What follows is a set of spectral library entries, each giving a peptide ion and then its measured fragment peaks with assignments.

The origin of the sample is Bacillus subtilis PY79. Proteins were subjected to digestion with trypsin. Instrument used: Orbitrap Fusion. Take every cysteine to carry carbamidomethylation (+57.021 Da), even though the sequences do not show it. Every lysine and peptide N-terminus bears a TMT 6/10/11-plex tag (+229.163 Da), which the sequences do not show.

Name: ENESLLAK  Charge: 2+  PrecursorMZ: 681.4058
110.0716, 1 | 175.1194, 1 | 176.1601, 4 | 188.1601, 3 | 191.0490, 2 |
201.2243, 1 | 230.1709, 25 intact tag | 244.0936, 1 | 248.1815, 2 | 259.1116, 1 |
259.2721, 100 | 317.2032, 2 | 317.2591, 1 | 331.2189, 4 a1 | 359.2140, 5 b1 |
376.2769, 15 y1 | 416.2722, 1 | 437.2874, 1 | 445.2620, 1 a2 | 447.3143, 10 y2 |
459.3128, 1 | 473.2570, 3 b2 | 473.3299, 1 | 475.3453, 2 | 540.8477, 2 |
560.3988, 7 y3 | 574.3054, 4 a3 | 598.3447, 1 | 602.3000, 6 b3 | 617.3842, 5 |
641.3837, 1 | 645.3776, 1 | 661.3387, 3 a4 | 669.3798, 2 | 671.3232, 1 b4-H2O |
673.4828, 3 y4 | 689.3327, 10 b4 | 717.3627, 1 | 733.3793, 1 | 760.5146, 4 y5 |
770.4281, 1 | 774.4221, 10 a5 | 784.4060, 2 b5-H2O | 802.4164, 13 b5 | 851.5244, 2 |
887.5048, 4 a6 | 889.5585, 2 y6 | 915.5009, 10 b6 | 946.5756, 1 | 966.5482, 2 |
986.5430, 6 b7 | 1003.5977, 3 y7 | 1004.5543, 2 | 1132.6486, 3 | 1186.6617, 6 |
1203.6787, 28 | 1343.7998, 3
Posterior probability: 0.99

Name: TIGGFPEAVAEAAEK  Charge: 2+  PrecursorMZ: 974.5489
110.0722, 1 | 171.1131, 1 | 176.1598, 5 | 178.2321, 4 | 188.1599, 5 |
217.1340, 1 | 227.1028, 3 | 230.1705, 35 intact tag | 240.1345, 1 | 242.1505, 1 int. AVA |
248.1810, 2 | 259.2682, 100 | 271.1450, 2 | 287.1924, 4 | 298.1404, 4 int. PEA |
301.2442, 3 | 303.2235, 4 a1 | 315.2600, 2 | 329.2393, 1 | 331.2186, 10 b1 |
360.1559, 1 | 369.2148, 1 | 370.2295, 1 | 376.2766, 20 y1 | 397.2090, 2 int. PEAV |
416.2722, 1 | 416.3080, 2 a2 | 433.2972, 1 | 444.3033, 4 b2 | 445.2621, 1 |
471.2780, 1 | 489.3612, 5 | 499.2731, 4 | 501.3254, 3 b3 | 505.3202, 4 y2 |
527.3385, 1 | 530.3533, 2 a4 | 531.2992, 9 | 541.2420, 1 | 558.3465, 10 b4 |
576.3571, 4 y3 | 590.4092, 3 | 599.3369, 2 | 603.4037, 3 | 627.3316, 7 |
644.3848, 2 | 647.3949, 5 y4 | 670.3729, 2 | 677.4206, 13 a5 | 691.3294, 1 |
698.3692, 9 | 701.4056, 10 | 705.4182, 10 b5 | 732.4480, 3 | 762.3700, 1 |
769.4440, 2 | 776.4417, 2 y5 | 786.4952, 1 | 797.4384, 6 | 814.4908, 3 |
845.5328, 3 | 847.4783, 5 y6 | 868.4753, 7 | 899.5380, 4 | 903.5116, 1 a7 |
916.5687, 4 | 931.5125, 4 b7 | 939.5479, 1 | 942.5560, 6 | 946.5469, 2 y7 |
967.5444, 5 | 1002.5477, 4 b8 | 1012.5679, 1 | 1015.6108, 3 | 1017.5813, 2 y8 |
1030.5647, 13 | 1038.5797, 3 | 1086.6710, 2 | 1101.6183, 3 b9 | 1151.6613, 1 |
1243.6777, 5 y10 | 1301.6973, 1 b11 | 1598.7948, 2 | 1726.9854, 1
Posterior probability: 0.90